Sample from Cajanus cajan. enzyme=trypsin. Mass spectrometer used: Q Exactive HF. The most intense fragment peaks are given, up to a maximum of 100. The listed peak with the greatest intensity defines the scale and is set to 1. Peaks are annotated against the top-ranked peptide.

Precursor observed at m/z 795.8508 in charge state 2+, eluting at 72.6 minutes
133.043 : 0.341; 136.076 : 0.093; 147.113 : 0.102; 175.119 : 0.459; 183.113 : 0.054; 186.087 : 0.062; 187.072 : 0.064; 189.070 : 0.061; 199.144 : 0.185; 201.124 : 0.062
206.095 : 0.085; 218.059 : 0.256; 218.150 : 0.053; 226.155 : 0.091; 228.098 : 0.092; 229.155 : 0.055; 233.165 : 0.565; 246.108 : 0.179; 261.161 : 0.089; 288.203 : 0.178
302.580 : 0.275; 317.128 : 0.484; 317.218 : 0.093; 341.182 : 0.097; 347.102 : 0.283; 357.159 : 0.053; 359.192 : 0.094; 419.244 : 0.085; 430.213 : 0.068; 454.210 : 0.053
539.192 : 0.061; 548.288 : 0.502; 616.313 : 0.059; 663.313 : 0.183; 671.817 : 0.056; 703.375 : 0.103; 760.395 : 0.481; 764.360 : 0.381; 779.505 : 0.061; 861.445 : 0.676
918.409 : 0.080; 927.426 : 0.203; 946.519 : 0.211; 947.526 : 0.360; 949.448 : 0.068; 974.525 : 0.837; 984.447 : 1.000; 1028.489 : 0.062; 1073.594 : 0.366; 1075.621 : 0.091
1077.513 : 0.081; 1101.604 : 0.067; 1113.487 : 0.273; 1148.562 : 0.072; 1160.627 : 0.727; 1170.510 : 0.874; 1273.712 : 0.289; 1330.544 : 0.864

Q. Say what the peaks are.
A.
m/z 175.12: y1 +R
m/z 288.20: y2 +L
m/z 419.24: y3 +M
m/z 548.29: y4 +E
m/z 663.31: y5 +D
m/z 764.36: y6 +T
m/z 927.43: y7 +Y
m/z 984.45: y8 +G
m/z 1113.49: y9 +E
m/z 1170.51: y10 +G
m/z 1330.54: y11 +C(+57.02)
m/z 261.16: b2 +FL
m/z 233.17: a2
m/z 187.07: int GE
m/z 218.06: int C(+57.02)G
m/z 347.10: int C(+57.02)GE
m/z 133.04: imm C(cam)
m/z 136.08: imm Y

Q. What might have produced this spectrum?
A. FLC(+57.02)GEGYTDEMLR
P(correct): 0.99
Probable co-eluting peptide: MGQLSVLTGTQGEIR/2 at m/z 795.42, with b2 189.07, b3 317.13, b4 430.21, b6 616.31, y6 703.38, y7 760.40, y8 861.45, y9 974.53, y10 1073.59, y11 1160.63, y12 1273.71